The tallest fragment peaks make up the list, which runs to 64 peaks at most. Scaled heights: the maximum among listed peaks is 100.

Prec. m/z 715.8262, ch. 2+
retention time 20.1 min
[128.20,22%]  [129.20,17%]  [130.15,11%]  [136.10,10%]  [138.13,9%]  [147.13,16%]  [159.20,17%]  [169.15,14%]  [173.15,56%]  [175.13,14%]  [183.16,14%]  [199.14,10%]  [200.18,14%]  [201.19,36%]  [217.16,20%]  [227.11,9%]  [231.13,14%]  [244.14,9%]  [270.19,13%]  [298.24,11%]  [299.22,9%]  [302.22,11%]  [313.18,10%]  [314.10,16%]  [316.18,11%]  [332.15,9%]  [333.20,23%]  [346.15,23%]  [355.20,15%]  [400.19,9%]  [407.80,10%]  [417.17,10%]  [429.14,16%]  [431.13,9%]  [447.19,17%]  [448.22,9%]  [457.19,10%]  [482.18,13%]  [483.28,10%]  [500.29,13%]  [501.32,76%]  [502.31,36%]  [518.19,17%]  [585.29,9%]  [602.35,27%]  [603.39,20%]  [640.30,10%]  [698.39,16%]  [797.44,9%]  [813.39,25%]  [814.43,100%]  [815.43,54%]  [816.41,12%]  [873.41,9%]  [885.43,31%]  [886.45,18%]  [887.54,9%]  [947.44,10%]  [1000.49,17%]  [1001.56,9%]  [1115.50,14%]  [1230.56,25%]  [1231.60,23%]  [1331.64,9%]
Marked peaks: y1 +K at 147.13, y2 +W at 333.20, y4 +PA at 501.32, y5 +T at 602.35, y7 +PN(deam) at 814.43, y7^2 at 407.80, y8 +A at 885.43, y9 +D at 1000.49, y10 +D at 1115.50, y11 +D at 1230.56, y12 +T at 1331.64, b2 +VT at 201.19, b3 +D at 316.18, b4 +D at 431.13, y5-NH3 at 585.29, y7-NH3 at 797.44, b2-H2O at 183.16, b3-H2O at 298.24, a2 at 173.15, a5 at 518.19, W immonium at 159.20, y7+i at 815.43, y8+i at 886.45, y9+i at 1001.56, y11+i at 1231.60
Putative IDs:
1. VTDDDAPN(deam)TPAWK [fair, 80%]

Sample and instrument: The sample material stems from Mus musculus. Sample conditions: material: pancreatic cancer cells; genotype: wild type (parental); extract: cell surface biotinylation enrichment. Cleaved with trypsin. The peptide ions were fragmented by HCD; the mass spectrometer was Orbitrap Fusion Lumos. Expect fragment mass errors of up to 0.5 m/z.